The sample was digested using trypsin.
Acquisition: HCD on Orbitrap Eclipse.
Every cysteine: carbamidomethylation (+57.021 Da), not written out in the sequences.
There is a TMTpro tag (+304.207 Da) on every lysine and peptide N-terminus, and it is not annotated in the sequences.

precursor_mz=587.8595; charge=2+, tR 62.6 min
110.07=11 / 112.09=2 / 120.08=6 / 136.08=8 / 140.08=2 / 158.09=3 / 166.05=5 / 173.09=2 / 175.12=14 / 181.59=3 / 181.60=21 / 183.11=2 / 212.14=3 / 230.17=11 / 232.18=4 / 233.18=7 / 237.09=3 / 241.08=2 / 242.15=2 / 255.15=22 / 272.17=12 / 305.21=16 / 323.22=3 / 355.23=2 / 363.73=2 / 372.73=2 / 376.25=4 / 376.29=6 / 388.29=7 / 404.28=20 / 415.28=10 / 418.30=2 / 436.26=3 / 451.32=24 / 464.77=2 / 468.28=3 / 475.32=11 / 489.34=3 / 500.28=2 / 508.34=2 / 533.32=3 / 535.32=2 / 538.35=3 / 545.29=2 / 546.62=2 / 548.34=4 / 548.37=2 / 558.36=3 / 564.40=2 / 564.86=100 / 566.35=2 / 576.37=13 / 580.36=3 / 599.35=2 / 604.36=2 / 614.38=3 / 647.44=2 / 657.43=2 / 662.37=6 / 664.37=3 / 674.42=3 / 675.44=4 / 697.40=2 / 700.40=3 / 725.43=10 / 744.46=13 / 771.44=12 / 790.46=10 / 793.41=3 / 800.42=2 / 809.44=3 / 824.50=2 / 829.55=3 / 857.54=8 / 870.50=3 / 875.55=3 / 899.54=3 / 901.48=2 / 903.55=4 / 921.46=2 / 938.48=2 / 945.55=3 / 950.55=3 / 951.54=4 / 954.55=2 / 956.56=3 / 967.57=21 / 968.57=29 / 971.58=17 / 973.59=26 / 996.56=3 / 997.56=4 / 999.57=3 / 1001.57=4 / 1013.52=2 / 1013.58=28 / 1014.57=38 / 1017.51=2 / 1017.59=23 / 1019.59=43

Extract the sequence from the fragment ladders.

The uncharged mass of the precursor at m/z 587.8595 (2+) is 1173.704 Da.

y series, read from the C-terminus, starting from water plus a proton (19.018):
y1 175.12: +156.10 = R
y2 272.17: +97.05 = P
y4 500.28: +228.11 = possibly D + L/I, or E + V, or M + P (order not shown)
y5 599.35: +99.07 = V
y6 700.40: +101.05 = T
y7 771.44: +71.04 = A
Gap between the last y ion and the whole peptide (MH+): 403.27 = V with the terminal +304.21

The b series is read from the N-terminus and starts from a proton (1.007):
b1 404.28: +403.27 = V with the terminal +304.21
b2 475.32: +71.04 = A
b3 576.37: +101.05 = T
b4 675.44: +99.07 = V
b5 790.46: +115.02 = possibly D
b6 903.55: +113.09 = L/I
Remaining mass between the last b ion and MH+ - H2O: 253.15 = possibly P + R (order not shown)

Together the steps give VATV[115.02 Da]LPR, with each open stretch written as its mass. Any L could be I.

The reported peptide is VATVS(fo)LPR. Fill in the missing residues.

Gap 115.02 -> S(fo) (115.027)
The whole peptide comes to 1173.704 Da, against 1173.704 measured.

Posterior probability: 0.90
Fragment ions:
  175.12 y1
  272.17 y2
  500.28 y4
  599.35 y5
  700.40 y6
  771.44 y7
  404.28 b1
  475.32 b2
  576.37 b3
  675.44 b4
  790.46 b5
  903.55 b6
  158.09 y1-NH3
  255.15 y2-NH3
  558.36 b3-H2O
  657.43 b4-H2O
  376.29 a1
  548.37 a3
  647.44 a4
  875.55 a6
  112.09 immonium R-NH3
  305.21 cleaved tag